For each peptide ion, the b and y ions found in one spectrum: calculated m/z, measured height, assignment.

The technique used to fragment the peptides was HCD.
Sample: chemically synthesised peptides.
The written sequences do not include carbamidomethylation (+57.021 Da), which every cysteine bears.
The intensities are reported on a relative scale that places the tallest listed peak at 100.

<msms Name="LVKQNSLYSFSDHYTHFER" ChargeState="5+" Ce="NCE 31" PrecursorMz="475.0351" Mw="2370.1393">
<peakList>
  <ion mz="175.119" intensity="23" assignment="y(1)"/>
  <ion mz="213.160" intensity="12" assignment="b(2)"/>
  <ion mz="226.119" intensity="2" assignment="y(3) 2+"/>
  <ion mz="294.648" intensity="6" assignment="y(4) 2+"/>
  <ion mz="304.162" intensity="9" assignment="y(2)"/>
  <ion mz="330.491" intensity="4" assignment="y(7) 3+"/>
  <ion mz="335.698" intensity="5" assignment="b(6) 2+"/>
  <ion mz="341.255" intensity="1" assignment="b(3)"/>
  <ion mz="345.172" intensity="2" assignment="y(5) 2+"/>
  <ion mz="397.844" intensity="6" assignment="y(9) 3+"/>
  <ion mz="426.704" intensity="3" assignment="y(6) 2+"/>
  <ion mz="446.867" intensity="8" assignment="y(10) 3+"/>
  <ion mz="451.230" intensity="28" assignment="y(3)"/>
  <ion mz="469.313" intensity="5" assignment="b(4)"/>
  <ion mz="475.878" intensity="8" assignment="y(11) 3+"/>
  <ion mz="495.233" intensity="50" assignment="y(7) 2+"/>
  <ion mz="530.232" intensity="4" assignment="y(12) 3+"/>
  <ion mz="552.747" intensity="17" assignment="y(8) 2+"/>
  <ion mz="583.356" intensity="4" assignment="b(5)"/>
  <ion mz="588.289" intensity="28" assignment="y(4)"/>
  <ion mz="596.263" intensity="70" assignment="y(9) 2+"/>
  <ion mz="669.797" intensity="53" assignment="y(10) 2+"/>
  <ion mz="670.388" intensity="11" assignment="b(6)"/>
  <ion mz="689.337" intensity="50" assignment="y(5)"/>
  <ion mz="713.313" intensity="100" assignment="y(11) 2+"/>
  <ion mz="794.844" intensity="28" assignment="y(12) 2+"/>
  <ion mz="851.386" intensity="2" assignment="y(13) 2+"/>
  <ion mz="852.400" intensity="45" assignment="y(6)"/>
  <ion mz="989.459" intensity="10" assignment="y(7)"/>
  <ion mz="1104.486" intensity="5" assignment="y(8)"/>
  <ion mz="1191.518" intensity="6" assignment="y(9)"/>
</peakList>
</msms>

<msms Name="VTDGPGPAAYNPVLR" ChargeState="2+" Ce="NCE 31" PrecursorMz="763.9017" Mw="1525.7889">
<peakList>
  <ion mz="175.119" intensity="12" assignment="y(1)"/>
  <ion mz="201.123" intensity="11" assignment="b(2)"/>
  <ion mz="288.203" intensity="8" assignment="y(2)"/>
  <ion mz="316.150" intensity="2" assignment="b(3)"/>
  <ion mz="373.172" intensity="6" assignment="b(4)"/>
  <ion mz="387.271" intensity="1" assignment="y(3)"/>
  <ion mz="470.225" intensity="1" assignment="b(5)"/>
  <ion mz="484.324" intensity="36" assignment="y(4)"/>
  <ion mz="500.782" intensity="42" assignment="y(9) 2+"/>
  <ion mz="527.246" intensity="7" assignment="b(6)"/>
  <ion mz="529.293" intensity="10" assignment="y(10) 2+"/>
  <ion mz="577.819" intensity="78" assignment="y(11) 2+"/>
  <ion mz="598.367" intensity="27" assignment="y(5)"/>
  <ion mz="606.330" intensity="43" assignment="y(12) 2+"/>
  <ion mz="663.844" intensity="3" assignment="y(13) 2+"/>
  <ion mz="695.336" intensity="3" assignment="b(8)"/>
  <ion mz="714.367" intensity="7" assignment="y(14) 2+"/>
  <ion mz="761.430" intensity="57" assignment="y(6)"/>
  <ion mz="766.373" intensity="3" assignment="b(9)"/>
  <ion mz="832.468" intensity="52" assignment="y(7)"/>
  <ion mz="903.505" intensity="21" assignment="y(8)"/>
  <ion mz="1000.557" intensity="100" assignment="y(9)"/>
  <ion mz="1057.579" intensity="44" assignment="y(10)"/>
  <ion mz="1154.632" intensity="32" assignment="y(11)"/>
  <ion mz="1211.653" intensity="15" assignment="y(12)"/>
  <ion mz="1326.680" intensity="13" assignment="y(13)"/>
  <ion mz="1427.728" intensity="1" assignment="y(14)"/>
</peakList>
</msms>

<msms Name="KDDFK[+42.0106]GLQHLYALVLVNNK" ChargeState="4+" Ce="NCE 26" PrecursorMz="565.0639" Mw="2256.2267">
<peakList>
  <ion mz="147.113" intensity="1" assignment="y(1)"/>
  <ion mz="226.115" intensity="1" assignment="b(5) 3+"/>
  <ion mz="237.637" intensity="3" assignment="y(4) 2+"/>
  <ion mz="244.129" intensity="2" assignment="b(2)"/>
  <ion mz="261.156" intensity="6" assignment="y(2)"/>
  <ion mz="294.179" intensity="15" assignment="y(5) 2+"/>
  <ion mz="343.713" intensity="4" assignment="y(6) 2+"/>
  <ion mz="375.199" intensity="17" assignment="y(3)"/>
  <ion mz="474.267" intensity="47" assignment="y(4)"/>
  <ion mz="556.280" intensity="7" assignment="b(9) 2+"/>
  <ion mz="587.351" intensity="72" assignment="y(5)"/>
  <ion mz="612.822" intensity="13" assignment="b(10) 2+"/>
  <ion mz="676.330" intensity="1" assignment="b(5)"/>
  <ion mz="686.420" intensity="19" assignment="y(6)"/>
  <ion mz="694.354" intensity="21" assignment="b(11) 2+"/>
  <ion mz="729.872" intensity="100" assignment="b(12) 2+"/>
  <ion mz="786.414" intensity="94" assignment="b(13) 2+"/>
  <ion mz="791.459" intensity="2" assignment="y(14) 2+"/>
  <ion mz="799.504" intensity="1" assignment="y(7)"/>
  <ion mz="835.949" intensity="33" assignment="b(14) 2+"/>
  <ion mz="892.491" intensity="3" assignment="b(15) 2+"/>
</peakList>
</msms>

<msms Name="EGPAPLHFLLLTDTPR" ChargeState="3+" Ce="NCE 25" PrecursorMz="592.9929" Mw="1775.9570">
<peakList>
  <ion mz="187.071" intensity="2" assignment="b(2)"/>
  <ion mz="272.172" intensity="4" assignment="y(2)"/>
  <ion mz="284.124" intensity="2" assignment="b(3)"/>
  <ion mz="295.151" intensity="11" assignment="y(5) 2+"/>
  <ion mz="351.693" intensity="14" assignment="y(6) 2+"/>
  <ion mz="355.161" intensity="2" assignment="b(4)"/>
  <ion mz="373.219" intensity="19" assignment="y(3)"/>
  <ion mz="408.235" intensity="3" assignment="y(7) 2+"/>
  <ion mz="425.216" intensity="2" assignment="b(8) 2+"/>
  <ion mz="481.758" intensity="6" assignment="b(9) 2+"/>
  <ion mz="488.246" intensity="33" assignment="y(4)"/>
  <ion mz="538.300" intensity="8" assignment="b(10) 2+"/>
  <ion mz="589.294" intensity="100" assignment="y(5)"/>
  <ion mz="594.842" intensity="4" assignment="b(11) 2+"/>
  <ion mz="606.840" intensity="12" assignment="y(10) 2+"/>
  <ion mz="663.382" intensity="4" assignment="y(11) 2+"/>
  <ion mz="702.378" intensity="58" assignment="y(6)"/>
  <ion mz="711.909" intensity="92" assignment="y(12) 2+"/>
  <ion mz="747.427" intensity="12" assignment="y(13) 2+"/>
  <ion mz="795.954" intensity="19" assignment="y(14) 2+"/>
  <ion mz="815.462" intensity="26" assignment="y(7)"/>
  <ion mz="824.464" intensity="7" assignment="y(15) 2+"/>
  <ion mz="928.546" intensity="5" assignment="y(8)"/>
  <ion mz="962.509" intensity="5" assignment="b(9)"/>
  <ion mz="1075.594" intensity="14" assignment="b(10)"/>
  <ion mz="1188.678" intensity="2" assignment="b(11)"/>
</peakList>
</msms>

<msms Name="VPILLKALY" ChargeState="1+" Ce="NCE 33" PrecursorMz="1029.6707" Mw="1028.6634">
<peakList>
  <ion mz="197.128" intensity="18" assignment="b(2)"/>
  <ion mz="310.213" intensity="37" assignment="b(3)"/>
  <ion mz="423.297" intensity="85" assignment="b(4)"/>
  <ion mz="494.297" intensity="31" assignment="y(4)"/>
  <ion mz="536.381" intensity="49" assignment="b(5)"/>
  <ion mz="607.381" intensity="9" assignment="y(5)"/>
  <ion mz="664.476" intensity="34" assignment="b(6)"/>
  <ion mz="720.465" intensity="4" assignment="y(6)"/>
  <ion mz="735.513" intensity="100" assignment="b(7)"/>
  <ion mz="848.597" intensity="38" assignment="b(8)"/>
</peakList>
</msms>

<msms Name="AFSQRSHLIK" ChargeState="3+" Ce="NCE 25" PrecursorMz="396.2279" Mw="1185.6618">
<peakList>
  <ion mz="147.113" intensity="8" assignment="y(1)"/>
  <ion mz="219.113" intensity="7" assignment="b(2)"/>
  <ion mz="260.197" intensity="7" assignment="y(2)"/>
  <ion mz="373.281" intensity="2" assignment="y(3)"/>
  <ion mz="407.701" intensity="3" assignment="b(7) 2+"/>
  <ion mz="441.269" intensity="4" assignment="y(7) 2+"/>
  <ion mz="464.243" intensity="3" assignment="b(8) 2+"/>
  <ion mz="484.785" intensity="100" assignment="y(8) 2+"/>
  <ion mz="558.320" intensity="38" assignment="y(9) 2+"/>
</peakList>
</msms>

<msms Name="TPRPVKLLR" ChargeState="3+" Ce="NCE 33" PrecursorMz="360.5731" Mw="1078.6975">
<peakList>
  <ion mz="175.119" intensity="61" assignment="y(1)"/>
  <ion mz="178.108" intensity="2" assignment="b(3) 2+"/>
  <ion mz="201.147" intensity="1" assignment="y(3) 2+"/>
  <ion mz="226.634" intensity="2" assignment="b(4) 2+"/>
  <ion mz="265.195" intensity="2" assignment="y(4) 2+"/>
  <ion mz="288.203" intensity="42" assignment="y(2)"/>
  <ion mz="355.209" intensity="13" assignment="b(3)"/>
  <ion mz="363.255" intensity="4" assignment="y(6) 2+"/>
  <ion mz="396.758" intensity="1" assignment="b(7) 2+"/>
  <ion mz="401.287" intensity="74" assignment="y(3)"/>
  <ion mz="441.306" intensity="12" assignment="y(7) 2+"/>
  <ion mz="452.262" intensity="2" assignment="b(4)"/>
  <ion mz="489.832" intensity="100" assignment="y(8) 2+"/>
  <ion mz="529.382" intensity="26" assignment="y(4)"/>
  <ion mz="551.330" intensity="8" assignment="b(5)"/>
  <ion mz="628.450" intensity="6" assignment="y(5)"/>
  <ion mz="679.425" intensity="5" assignment="b(6)"/>
  <ion mz="725.503" intensity="29" assignment="y(6)"/>
</peakList>
</msms>

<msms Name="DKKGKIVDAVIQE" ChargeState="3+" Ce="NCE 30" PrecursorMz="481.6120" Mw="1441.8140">
<peakList>
  <ion mz="148.060" intensity="37" assignment="y(1)"/>
  <ion mz="244.129" intensity="4" assignment="b(2)"/>
  <ion mz="276.119" intensity="7" assignment="y(2)"/>
  <ion mz="372.224" intensity="1" assignment="b(3)"/>
  <ion mz="385.250" intensity="2" assignment="b(7) 2+"/>
  <ion mz="429.246" intensity="1" assignment="b(4)"/>
  <ion mz="442.764" intensity="3" assignment="b(8) 2+"/>
  <ion mz="478.282" intensity="27" assignment="b(9) 2+"/>
  <ion mz="527.816" intensity="100" assignment="b(10) 2+"/>
  <ion mz="557.341" intensity="3" assignment="b(5)"/>
  <ion mz="584.358" intensity="37" assignment="b(11) 2+"/>
  <ion mz="648.388" intensity="7" assignment="b(12) 2+"/>
  <ion mz="670.425" intensity="4" assignment="b(6)"/>
  <ion mz="769.493" intensity="7" assignment="b(7)"/>
  <ion mz="884.520" intensity="2" assignment="b(8)"/>
  <ion mz="955.557" intensity="5" assignment="b(9)"/>
  <ion mz="1054.625" intensity="14" assignment="b(10)"/>
  <ion mz="1167.710" intensity="2" assignment="b(11)"/>
</peakList>
</msms>

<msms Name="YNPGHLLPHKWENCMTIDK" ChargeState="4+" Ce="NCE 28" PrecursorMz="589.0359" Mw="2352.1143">
<peakList>
  <ion mz="147.113" intensity="8" assignment="y(1)"/>
  <ion mz="262.140" intensity="7" assignment="y(2)"/>
  <ion mz="278.114" intensity="30" assignment="b(2)"/>
  <ion mz="375.224" intensity="2" assignment="y(3)"/>
  <ion mz="476.271" intensity="7" assignment="y(4)"/>
  <ion mz="607.312" intensity="4" assignment="y(5)"/>
  <ion mz="641.319" intensity="17" assignment="y(15) 3+"/>
  <ion mz="660.326" intensity="5" assignment="y(16) 3+"/>
  <ion mz="662.805" intensity="6" assignment="y(10) 2+"/>
  <ion mz="682.331" intensity="2" assignment="b(6)"/>
  <ion mz="692.677" intensity="100" assignment="y(17) 3+"/>
  <ion mz="730.691" intensity="9" assignment="y(18) 3+"/>
  <ion mz="767.343" intensity="2" assignment="y(6)"/>
  <ion mz="779.861" intensity="25" assignment="y(12) 2+"/>
  <ion mz="795.415" intensity="2" assignment="b(7)"/>
  <ion mz="836.403" intensity="8" assignment="y(13) 2+"/>
  <ion mz="881.386" intensity="4" assignment="y(7)"/>
  <ion mz="892.945" intensity="8" assignment="y(14) 2+"/>
  <ion mz="989.985" intensity="2" assignment="y(16) 2+"/>
  <ion mz="1010.428" intensity="2" assignment="y(8)"/>
  <ion mz="1196.507" intensity="8" assignment="y(9)"/>
</peakList>
</msms>

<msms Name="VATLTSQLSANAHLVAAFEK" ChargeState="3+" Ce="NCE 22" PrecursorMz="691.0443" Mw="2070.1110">
<peakList>
  <ion mz="147.113" intensity="2" assignment="y(1)"/>
  <ion mz="171.113" intensity="24" assignment="b(2)"/>
  <ion mz="272.160" intensity="24" assignment="b(3)"/>
  <ion mz="276.155" intensity="1" assignment="y(2)"/>
  <ion mz="385.245" intensity="8" assignment="b(4)"/>
  <ion mz="423.224" intensity="1" assignment="y(3)"/>
  <ion mz="457.758" intensity="2" assignment="y(8) 2+"/>
  <ion mz="486.292" intensity="6" assignment="b(5)"/>
  <ion mz="493.277" intensity="1" assignment="y(9) 2+"/>
  <ion mz="494.261" intensity="2" assignment="y(4)"/>
  <ion mz="550.298" intensity="3" assignment="y(10) 2+"/>
  <ion mz="565.298" intensity="2" assignment="y(5)"/>
  <ion mz="585.817" intensity="5" assignment="y(11) 2+"/>
  <ion mz="629.333" intensity="20" assignment="y(12) 2+"/>
  <ion mz="664.366" intensity="3" assignment="y(6)"/>
  <ion mz="685.875" intensity="21" assignment="y(13) 2+"/>
  <ion mz="701.383" intensity="2" assignment="b(7)"/>
  <ion mz="749.904" intensity="14" assignment="y(14) 2+"/>
  <ion mz="777.451" intensity="2" assignment="y(7)"/>
  <ion mz="793.420" intensity="56" assignment="y(15) 2+"/>
  <ion mz="814.467" intensity="2" assignment="b(8)"/>
  <ion mz="843.944" intensity="100" assignment="y(16) 2+"/>
  <ion mz="900.486" intensity="28" assignment="y(17) 2+"/>
  <ion mz="901.499" intensity="11" assignment="b(9)"/>
  <ion mz="914.509" intensity="3" assignment="y(8)"/>
  <ion mz="951.010" intensity="44" assignment="y(18) 2+"/>
  <ion mz="985.547" intensity="1" assignment="y(9)"/>
  <ion mz="986.529" intensity="11" assignment="y(19) 2+"/>
  <ion mz="1257.659" intensity="2" assignment="y(12)"/>
</peakList>
</msms>

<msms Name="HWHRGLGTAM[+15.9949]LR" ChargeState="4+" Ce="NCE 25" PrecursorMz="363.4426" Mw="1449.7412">
<peakList>
  <ion mz="144.605" intensity="3" assignment="y(2) 2+"/>
  <ion mz="175.119" intensity="34" assignment="y(1)"/>
  <ion mz="218.123" intensity="4" assignment="y(3) 2+"/>
  <ion mz="253.641" intensity="7" assignment="y(4) 2+"/>
  <ion mz="263.142" intensity="1" assignment="b(6) 3+"/>
  <ion mz="282.149" intensity="3" assignment="b(7) 3+"/>
  <ion mz="288.203" intensity="100" assignment="y(2)"/>
  <ion mz="304.165" intensity="1" assignment="y(5) 2+"/>
  <ion mz="309.156" intensity="5" assignment="b(4) 2+"/>
  <ion mz="315.832" intensity="1" assignment="b(8) 3+"/>
  <ion mz="324.146" intensity="23" assignment="b(2)"/>
  <ion mz="337.667" intensity="3" assignment="b(5) 2+"/>
  <ion mz="394.209" intensity="10" assignment="b(6) 2+"/>
  <ion mz="422.720" intensity="56" assignment="b(7) 2+"/>
  <ion mz="435.238" intensity="73" assignment="y(3)"/>
  <ion mz="473.244" intensity="57" assignment="b(8) 2+"/>
  <ion mz="495.779" intensity="4" assignment="y(9) 2+"/>
  <ion mz="506.276" intensity="18" assignment="y(4)"/>
  <ion mz="508.762" intensity="60" assignment="b(9) 2+"/>
  <ion mz="582.280" intensity="2" assignment="b(10) 2+"/>
  <ion mz="844.432" intensity="3" assignment="b(7)"/>
</peakList>
</msms>

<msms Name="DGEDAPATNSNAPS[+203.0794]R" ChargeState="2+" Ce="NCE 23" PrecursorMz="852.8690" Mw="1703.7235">
<peakList>
  <ion mz="173.056" intensity="2" assignment="b(2)"/>
  <ion mz="175.119" intensity="3" assignment="y(1)"/>
  <ion mz="302.098" intensity="21" assignment="b(3)"/>
  <ion mz="417.125" intensity="17" assignment="b(4)"/>
  <ion mz="488.162" intensity="93" assignment="b(5)"/>
  <ion mz="562.283" intensity="39" assignment="y(3)"/>
  <ion mz="585.215" intensity="4" assignment="b(6)"/>
  <ion mz="609.292" intensity="68" assignment="y(10) 2+"/>
  <ion mz="633.320" intensity="8" assignment="y(4)"/>
  <ion mz="644.810" intensity="16" assignment="y(11) 2+"/>
  <ion mz="656.252" intensity="11" assignment="b(7)"/>
  <ion mz="702.323" intensity="2" assignment="y(12) 2+"/>
  <ion mz="747.363" intensity="4" assignment="y(5)"/>
  <ion mz="757.300" intensity="9" assignment="b(8)"/>
  <ion mz="834.395" intensity="10" assignment="y(6)"/>
  <ion mz="871.343" intensity="4" assignment="b(9)"/>
  <ion mz="948.438" intensity="14" assignment="y(7)"/>
  <ion mz="958.375" intensity="3" assignment="b(10)"/>
  <ion mz="1049.486" intensity="14" assignment="y(8)"/>
  <ion mz="1072.418" intensity="4" assignment="b(11)"/>
  <ion mz="1120.523" intensity="6" assignment="y(9)"/>
  <ion mz="1143.455" intensity="22" assignment="b(12)"/>
  <ion mz="1217.576" intensity="100" assignment="y(10)"/>
  <ion mz="1288.613" intensity="4" assignment="y(11)"/>
  <ion mz="1403.640" intensity="2" assignment="y(12)"/>
</peakList>
</msms>

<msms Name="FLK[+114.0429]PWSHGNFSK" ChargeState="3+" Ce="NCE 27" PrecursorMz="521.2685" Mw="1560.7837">
<peakList>
  <ion mz="147.113" intensity="8" assignment="y(1)"/>
  <ion mz="234.145" intensity="3" assignment="y(2)"/>
  <ion mz="261.160" intensity="13" assignment="b(2)"/>
  <ion mz="345.172" intensity="5" assignment="y(6) 2+"/>
  <ion mz="381.213" intensity="1" assignment="y(3)"/>
  <ion mz="388.688" intensity="2" assignment="y(7) 2+"/>
  <ion mz="481.728" intensity="4" assignment="y(8) 2+"/>
  <ion mz="503.298" intensity="25" assignment="b(3)"/>
  <ion mz="530.254" intensity="56" assignment="y(9) 2+"/>
  <ion mz="552.278" intensity="9" assignment="y(5)"/>
  <ion mz="591.296" intensity="2" assignment="b(9) 2+"/>
  <ion mz="651.323" intensity="100" assignment="y(10) 2+"/>
  <ion mz="689.337" intensity="7" assignment="y(6)"/>
  <ion mz="707.865" intensity="11" assignment="y(11) 2+"/>
  <ion mz="776.369" intensity="11" assignment="y(7)"/>
  <ion mz="962.448" intensity="4" assignment="y(8)"/>
  <ion mz="1059.501" intensity="14" assignment="y(9)"/>
</peakList>
</msms>

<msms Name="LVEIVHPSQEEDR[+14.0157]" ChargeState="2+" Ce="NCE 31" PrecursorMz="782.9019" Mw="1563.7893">
<peakList>
  <ion mz="189.135" intensity="15" assignment="y(1)"/>
  <ion mz="213.160" intensity="16" assignment="b(2)"/>
  <ion mz="304.162" intensity="8" assignment="y(2)"/>
  <ion mz="342.202" intensity="39" assignment="b(3)"/>
  <ion mz="433.204" intensity="3" assignment="y(3)"/>
  <ion mz="437.699" intensity="3" assignment="y(7) 2+"/>
  <ion mz="455.286" intensity="28" assignment="b(4)"/>
  <ion mz="506.228" intensity="24" assignment="y(8) 2+"/>
  <ion mz="554.355" intensity="12" assignment="b(5)"/>
  <ion mz="612.304" intensity="10" assignment="y(10) 2+"/>
  <ion mz="676.826" intensity="14" assignment="y(11) 2+"/>
  <ion mz="691.414" intensity="20" assignment="b(6)"/>
  <ion mz="726.360" intensity="3" assignment="y(12) 2+"/>
  <ion mz="874.390" intensity="100" assignment="y(7)"/>
  <ion mz="1011.449" intensity="49" assignment="y(8)"/>
  <ion mz="1110.517" intensity="21" assignment="y(9)"/>
  <ion mz="1352.644" intensity="4" assignment="y(11)"/>
</peakList>
</msms>